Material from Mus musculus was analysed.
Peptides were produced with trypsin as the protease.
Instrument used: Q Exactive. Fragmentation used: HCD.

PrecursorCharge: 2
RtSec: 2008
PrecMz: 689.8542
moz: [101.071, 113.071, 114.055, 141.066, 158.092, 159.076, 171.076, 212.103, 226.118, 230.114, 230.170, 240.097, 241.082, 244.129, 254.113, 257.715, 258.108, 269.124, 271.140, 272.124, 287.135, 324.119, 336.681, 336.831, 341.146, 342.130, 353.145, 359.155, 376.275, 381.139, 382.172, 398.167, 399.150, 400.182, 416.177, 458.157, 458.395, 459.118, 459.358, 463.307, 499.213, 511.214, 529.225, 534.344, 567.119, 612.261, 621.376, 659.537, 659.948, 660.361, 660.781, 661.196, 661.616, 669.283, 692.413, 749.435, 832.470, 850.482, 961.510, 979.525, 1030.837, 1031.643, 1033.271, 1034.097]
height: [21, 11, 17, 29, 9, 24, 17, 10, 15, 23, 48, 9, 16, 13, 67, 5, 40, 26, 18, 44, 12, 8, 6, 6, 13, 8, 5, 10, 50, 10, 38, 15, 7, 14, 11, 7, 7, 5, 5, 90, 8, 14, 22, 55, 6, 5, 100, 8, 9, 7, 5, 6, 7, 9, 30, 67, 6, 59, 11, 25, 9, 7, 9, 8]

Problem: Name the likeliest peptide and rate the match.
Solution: {"[+42.0106]-AGTQETGASASK[+229.1629]": "confident, 99%"}

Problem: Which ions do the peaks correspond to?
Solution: 101.071 is imm Q, 114.055 is b1, 141.066 is int(GT-H2O), 159.076 is int(GT), 171.076 is b2, 212.103 is int(TQ-H2O), 230.114 is int(TQ), 230.170 is cleaved tag, 240.097 is int(QE-H2O), 244.129 is a3, 254.113 is b3-H2O, 258.108 is int(QE), 269.124 is int(GTQ-H2O), 272.124 is b3, 287.135 is int(GTQ), 341.146 is int(TQE-H2O), 359.155 is int(TQE), 376.275 is y1, 382.172 is b4-H2O, 400.182 is b4, 416.177 is int(GTQE), 463.307 is y2, 511.214 is b5-H2O, 529.225 is b5, 534.344 is y3, 612.261 is b6-H2O, 621.376 is y4, 669.283 is b7-H2O, 692.413 is y5, 749.435 is y6, 832.470 is y7-H2O, 850.482 is y7, 961.510 is y8-H2O, 979.525 is y8

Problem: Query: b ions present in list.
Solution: b1, b2, b3, b4 and b5.

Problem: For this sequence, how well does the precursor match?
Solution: The theoretical value, m/z 689.8542, yields a relative error of 0.0 ppm.

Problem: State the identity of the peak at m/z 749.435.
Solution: That peak, m/z 749.435, is y6: the last 6 residues (GASASK), charge 1+.